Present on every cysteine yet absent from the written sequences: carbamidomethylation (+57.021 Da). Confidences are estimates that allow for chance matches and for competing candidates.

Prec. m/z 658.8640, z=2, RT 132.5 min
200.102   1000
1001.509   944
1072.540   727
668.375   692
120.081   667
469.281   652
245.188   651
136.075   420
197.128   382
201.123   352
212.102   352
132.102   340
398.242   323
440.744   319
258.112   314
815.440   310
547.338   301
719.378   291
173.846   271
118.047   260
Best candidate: AQLGVQAFADALL (99%)
Molecular formula: C60H97N15O18
Calculated mass: 1315.7136 Da
Explained intensity: 66%
Bond coverage: 7 of 12
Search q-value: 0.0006
Observed mass: 1315.713 Da
Specificity: one end was not made by the enzyme
Peak annotations: 132.10 (y1); 245.19 (y2); 200.10 (b2); 469.28 (b5); 668.38 (b7); 815.44 (b8); 1001.51 (b10); 1072.54 (b11); 398.24 (int. QLGV); 120.08 (immonium F)

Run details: This one is from Homo sapiens. Protease for the digest: trypsin. Acquisition instrument: Orbitrap Eclipse.